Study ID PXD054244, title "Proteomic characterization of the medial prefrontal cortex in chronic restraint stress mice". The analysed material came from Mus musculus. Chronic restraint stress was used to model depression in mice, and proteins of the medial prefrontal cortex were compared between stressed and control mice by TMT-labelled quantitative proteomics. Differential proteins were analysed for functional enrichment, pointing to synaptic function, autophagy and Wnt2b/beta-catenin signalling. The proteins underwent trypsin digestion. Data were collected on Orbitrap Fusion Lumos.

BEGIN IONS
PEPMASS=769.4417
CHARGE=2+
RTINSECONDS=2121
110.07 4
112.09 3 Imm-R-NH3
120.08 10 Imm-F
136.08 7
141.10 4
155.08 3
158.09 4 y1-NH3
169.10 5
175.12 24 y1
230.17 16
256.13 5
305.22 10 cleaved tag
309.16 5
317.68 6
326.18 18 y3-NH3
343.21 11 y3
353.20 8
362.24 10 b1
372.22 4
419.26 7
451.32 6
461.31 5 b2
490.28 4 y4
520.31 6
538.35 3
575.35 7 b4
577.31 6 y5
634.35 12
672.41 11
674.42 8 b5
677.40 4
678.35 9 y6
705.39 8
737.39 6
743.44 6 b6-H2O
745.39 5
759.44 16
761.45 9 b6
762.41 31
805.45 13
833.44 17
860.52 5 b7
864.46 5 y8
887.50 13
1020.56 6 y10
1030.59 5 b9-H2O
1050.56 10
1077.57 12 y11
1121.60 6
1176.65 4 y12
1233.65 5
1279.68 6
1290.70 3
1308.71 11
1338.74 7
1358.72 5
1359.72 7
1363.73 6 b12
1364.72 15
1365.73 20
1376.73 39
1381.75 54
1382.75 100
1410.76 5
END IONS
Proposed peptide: (tmtpro)-GVGGVSVTSFPAR (prob. 0.99)
Modified residues: a TMTpro tag on the N-terminus
Chemical formula: C62[13C]7H113N17[15N]2O20
Calculated mass: 1536.8585 Da
Matched intensity: 27%
Bond coverage: 11 of 12
Neutral mass: 1536.869 Da